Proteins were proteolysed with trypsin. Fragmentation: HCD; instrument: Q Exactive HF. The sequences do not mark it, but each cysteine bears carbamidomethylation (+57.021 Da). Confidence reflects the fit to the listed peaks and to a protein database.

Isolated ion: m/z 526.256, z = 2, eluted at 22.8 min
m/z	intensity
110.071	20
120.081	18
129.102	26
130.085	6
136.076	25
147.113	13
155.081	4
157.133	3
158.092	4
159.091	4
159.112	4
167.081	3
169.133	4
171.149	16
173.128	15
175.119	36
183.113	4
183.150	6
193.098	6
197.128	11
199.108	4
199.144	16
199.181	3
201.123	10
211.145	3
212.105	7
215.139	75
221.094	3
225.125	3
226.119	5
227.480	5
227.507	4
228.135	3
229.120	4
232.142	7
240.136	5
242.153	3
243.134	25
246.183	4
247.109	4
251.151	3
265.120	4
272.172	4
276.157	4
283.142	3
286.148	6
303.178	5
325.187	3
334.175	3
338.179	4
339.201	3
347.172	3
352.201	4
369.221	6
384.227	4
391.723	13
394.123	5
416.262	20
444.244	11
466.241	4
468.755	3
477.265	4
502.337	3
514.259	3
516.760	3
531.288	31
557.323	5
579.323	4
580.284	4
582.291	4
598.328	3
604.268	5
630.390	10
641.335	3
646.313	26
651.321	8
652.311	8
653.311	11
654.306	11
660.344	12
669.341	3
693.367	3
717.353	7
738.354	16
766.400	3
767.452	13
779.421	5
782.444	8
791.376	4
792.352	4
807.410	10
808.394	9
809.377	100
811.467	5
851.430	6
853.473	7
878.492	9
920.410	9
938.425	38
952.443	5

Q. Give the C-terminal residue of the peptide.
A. That is arginine (R).

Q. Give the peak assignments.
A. 175.119 y_1; 303.178 y_2; 416.262 y_3; 531.288 y_4; 646.313 y_5; 809.377 y_6; 938.425 y_7; 243.134 b_2; 158.092 y_1-NH3; 286.148 y_2-NH3; 514.259 y_4-NH3; 792.352 y_6-NH3; 920.410 y_7-H2O; 225.125 b_2-H2O; 215.139 a_2; 394.123 int YDD; 136.076 imm Y

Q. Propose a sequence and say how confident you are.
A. LEYDDLQR [very strong]

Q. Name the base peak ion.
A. At m/z 809.377 the ion is y_6, which denotes the last 6 residues (YDDLQR), charge 1+.

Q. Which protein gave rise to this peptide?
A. Desmoplakin (DSP, E1BKT9), residues 1739 to 1746.